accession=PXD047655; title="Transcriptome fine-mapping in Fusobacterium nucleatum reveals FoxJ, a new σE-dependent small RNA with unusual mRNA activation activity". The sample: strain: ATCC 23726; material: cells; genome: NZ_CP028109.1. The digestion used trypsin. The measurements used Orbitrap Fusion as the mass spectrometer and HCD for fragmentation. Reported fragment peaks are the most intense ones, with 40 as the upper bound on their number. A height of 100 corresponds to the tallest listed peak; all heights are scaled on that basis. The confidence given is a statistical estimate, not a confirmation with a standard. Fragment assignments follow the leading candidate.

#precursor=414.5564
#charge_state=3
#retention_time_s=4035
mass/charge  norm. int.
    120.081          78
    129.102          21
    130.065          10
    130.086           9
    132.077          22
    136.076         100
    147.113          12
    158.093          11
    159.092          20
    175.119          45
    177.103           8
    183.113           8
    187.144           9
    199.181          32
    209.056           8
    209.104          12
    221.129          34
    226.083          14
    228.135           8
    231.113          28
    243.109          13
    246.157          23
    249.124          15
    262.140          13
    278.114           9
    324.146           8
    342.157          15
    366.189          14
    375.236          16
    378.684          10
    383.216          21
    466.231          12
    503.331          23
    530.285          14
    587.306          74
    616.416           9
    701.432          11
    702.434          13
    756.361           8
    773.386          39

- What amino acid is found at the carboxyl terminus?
  Arginine, R.

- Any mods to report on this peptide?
  Modifications to report: none.

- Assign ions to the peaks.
  175.12 -> y1 +R, 246.16 -> y2 +A, 383.22 -> y3 +H, 530.29 -> y4 +F, 587.31 -> y5 +G, 773.39 -> y6 +W, 158.09 -> y1-NH3, 366.19 -> y3-NH3, 756.36 -> y6-NH3, 378.68 -> y6-NH3²⁺, 199.18 -> a2, 209.10 -> internal-HA, 228.14 -> internal-LN, 243.11 -> internal-NQ, 342.16 -> internal-GFH, 120.08 -> imm. F, 159.09 -> imm. W

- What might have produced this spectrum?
  1. ILNQWGFHAR (99%)

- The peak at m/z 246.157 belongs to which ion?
  It is y2 at m/z 246.157: the last 2 residues (AR), charge 1+.

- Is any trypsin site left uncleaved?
  No, none.

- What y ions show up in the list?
  y1, y2, y3, y4, y5 and y6.

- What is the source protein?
  Putative CoA-substrate-specific enzyme activase (HMPREF0397_0893, D5RCF8), residues 891 to 900.